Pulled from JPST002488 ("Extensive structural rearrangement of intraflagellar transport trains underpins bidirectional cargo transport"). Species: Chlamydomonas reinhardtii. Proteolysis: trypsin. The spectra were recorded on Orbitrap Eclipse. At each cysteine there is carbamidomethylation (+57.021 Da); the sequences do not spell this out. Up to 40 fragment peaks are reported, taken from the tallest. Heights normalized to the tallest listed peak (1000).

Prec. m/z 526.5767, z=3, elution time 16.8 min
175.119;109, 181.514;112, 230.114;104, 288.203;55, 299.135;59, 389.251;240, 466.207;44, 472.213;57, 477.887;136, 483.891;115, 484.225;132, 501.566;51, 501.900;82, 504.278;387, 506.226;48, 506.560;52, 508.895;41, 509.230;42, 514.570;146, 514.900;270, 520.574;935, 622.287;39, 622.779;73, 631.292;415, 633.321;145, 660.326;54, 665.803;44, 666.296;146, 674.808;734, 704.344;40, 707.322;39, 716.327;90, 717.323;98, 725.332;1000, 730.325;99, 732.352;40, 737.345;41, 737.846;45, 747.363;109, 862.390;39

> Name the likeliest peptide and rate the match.
GATSGRADDNEDTIR
Reliability: 0.99

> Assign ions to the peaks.
y1: 175.119
b3: 230.114
y2: 288.203
b4-H2O: 299.135
y3: 389.251
y13^3: 483.891
y13^3 isotope: 484.225
y4: 504.278
prec-H2O^3: 520.574
y11-H2O^2: 622.287
y11-NH3^2: 622.779
y11^2: 631.292
y5: 633.321
y12-H2O^2: 665.803
y12-NH3^2: 666.296
y12^2: 674.808
b8: 716.327
y13^2: 725.332
y6: 747.363
y7: 862.390